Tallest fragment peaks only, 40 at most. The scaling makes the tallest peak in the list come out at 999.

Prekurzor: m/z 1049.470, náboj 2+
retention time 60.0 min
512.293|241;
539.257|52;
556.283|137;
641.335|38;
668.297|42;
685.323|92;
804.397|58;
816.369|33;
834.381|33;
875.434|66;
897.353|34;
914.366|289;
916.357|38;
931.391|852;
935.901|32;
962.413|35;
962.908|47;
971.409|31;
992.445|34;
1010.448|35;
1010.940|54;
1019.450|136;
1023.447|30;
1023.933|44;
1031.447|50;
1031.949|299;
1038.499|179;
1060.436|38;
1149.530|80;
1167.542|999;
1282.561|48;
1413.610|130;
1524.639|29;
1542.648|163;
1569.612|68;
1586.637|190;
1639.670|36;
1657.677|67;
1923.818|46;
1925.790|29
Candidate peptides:
  NIGRDEMDEYAYESHLR (99%)
Molecular formula: C88H132N26O32S; Calculated monoisotopic mass: 2096.9222 Da; Bond coverage: 13 of 16; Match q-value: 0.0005; Order taken from the database: G3-R4, S14-L16
Fragment ions:
512.293|241 = y4;
539.257|52 = b5-NH3;
556.283|137 = b5;
641.335|38 = y5;
668.297|42 = b6-NH3;
685.323|92 = b6;
804.397|58 = y6;
816.369|33 = b7;
834.381|33 = none;
875.434|66 = y7;
897.353|34 = b15-NH3++;
914.366|289 = b8-NH3;
916.357|38 = none;
931.391|852 = b8;
935.901|32 = y15++;
962.413|35 = b16++;
962.908|47 = b16++ isotope;
971.409|31 = none;
992.445|34 = y16++;
1010.448|35 = none;
1010.940|54 = none;
1019.450|136 = none;
1023.447|30 = none;
1023.933|44 = none;
1031.447|50 = none;
1031.949|299 = none;
1038.499|179 = y8;
1060.436|38 = b9;
1149.530|80 = y9-H2O;
1167.542|999 = y9;
1282.561|48 = y10;
1413.610|130 = y11;
1524.639|29 = y12-H2O;
1542.648|163 = y12;
1569.612|68 = b13-NH3;
1586.637|190 = b13;
1639.670|36 = y13-H2O;
1657.677|67 = y13;
1923.818|46 = b16;
1925.790|29 = none

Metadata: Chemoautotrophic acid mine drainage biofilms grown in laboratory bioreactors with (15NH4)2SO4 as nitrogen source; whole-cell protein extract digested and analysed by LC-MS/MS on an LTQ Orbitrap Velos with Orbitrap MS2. Recorded for this sample: organism: acid mine drainage microbial community; material: biofilm; time: time point 0; setting: laboratory bioreactor, 40 °C, aerobic. Protease used: trypsin. Instrument: LTQ Orbitrap Velos (fragmentation by CID).